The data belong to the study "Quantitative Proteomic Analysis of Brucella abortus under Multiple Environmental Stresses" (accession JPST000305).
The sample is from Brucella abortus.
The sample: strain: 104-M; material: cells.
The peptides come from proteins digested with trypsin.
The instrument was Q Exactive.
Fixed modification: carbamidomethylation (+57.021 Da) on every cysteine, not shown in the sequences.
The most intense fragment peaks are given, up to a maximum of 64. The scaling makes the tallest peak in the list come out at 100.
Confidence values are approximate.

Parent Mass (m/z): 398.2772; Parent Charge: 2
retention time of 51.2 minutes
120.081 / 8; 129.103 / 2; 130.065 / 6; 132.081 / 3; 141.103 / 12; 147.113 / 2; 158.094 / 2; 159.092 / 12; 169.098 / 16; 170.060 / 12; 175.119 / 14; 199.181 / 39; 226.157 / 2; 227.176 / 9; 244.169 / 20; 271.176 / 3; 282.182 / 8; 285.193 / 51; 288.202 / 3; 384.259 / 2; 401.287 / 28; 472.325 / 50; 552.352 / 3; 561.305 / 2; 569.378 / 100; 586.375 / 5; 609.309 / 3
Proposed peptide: LLPALIR
Confidence: secure
Other contenders: none
Mods: none
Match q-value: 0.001
Source protein: Alanine--tRNA ligase (alaS, Q57CU0)
Assignments: 141.103 int(PA-CO) | 158.094 y1-NH3 | 169.098 int(PA) | 175.119 y1 | 199.181 a2 | 227.176 b2 | 271.176 y2-NH3 | 282.182 int(LPA) | 285.193 y5++ | 288.202 y2 | 384.259 y3-NH3 | 401.287 y3 | 472.325 y4 | 552.352 y5-NH3 | 569.378 y5